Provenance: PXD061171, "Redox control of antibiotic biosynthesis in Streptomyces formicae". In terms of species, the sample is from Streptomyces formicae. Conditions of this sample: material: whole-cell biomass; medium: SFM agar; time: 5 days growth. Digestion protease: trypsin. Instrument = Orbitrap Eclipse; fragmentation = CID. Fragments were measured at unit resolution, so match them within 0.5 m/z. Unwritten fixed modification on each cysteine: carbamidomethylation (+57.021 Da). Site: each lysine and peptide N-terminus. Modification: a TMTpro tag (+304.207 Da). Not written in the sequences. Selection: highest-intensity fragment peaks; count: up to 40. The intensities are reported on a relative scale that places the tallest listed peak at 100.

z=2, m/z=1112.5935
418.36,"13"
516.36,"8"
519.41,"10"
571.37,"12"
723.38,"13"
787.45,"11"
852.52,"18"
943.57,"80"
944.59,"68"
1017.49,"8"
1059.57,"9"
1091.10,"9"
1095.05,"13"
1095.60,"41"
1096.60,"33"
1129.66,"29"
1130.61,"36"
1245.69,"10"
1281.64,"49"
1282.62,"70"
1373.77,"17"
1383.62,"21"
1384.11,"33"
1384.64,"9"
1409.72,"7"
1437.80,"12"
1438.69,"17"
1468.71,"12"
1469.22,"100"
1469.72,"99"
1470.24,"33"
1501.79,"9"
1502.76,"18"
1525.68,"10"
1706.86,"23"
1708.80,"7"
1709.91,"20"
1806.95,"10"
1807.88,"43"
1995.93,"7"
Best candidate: LTGFEQDADGVTAVLLDR, 90%
Modified residues: only the fixed ones; Precursor mass error: +0.8 ppm; Explained intensity: 34%; Bonds covered: 8 of 17; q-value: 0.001; Source protein: Monooxygenase (KY5_6676, A0A291QJQ1); Position in protein: 138-155; Neutral mass: 2223.172 Da; Order not fixed by the main ion series: G3-F4, Q6-D7, A8-D9, G10-V11, T12-V14, L15-R18
Matched peaks:
418.36,b1+
516.36,y4+
519.41,b2+
723.38,b4+
787.45,y7+
852.52,b5+
943.57,y9+
1095.60,b7+
1096.60,b7+ iso1
1129.66,y11+
1281.64,b9+
1409.72,a11+
1437.80,b11+
1501.79,y14+
1708.80,b14+
1806.95,y17+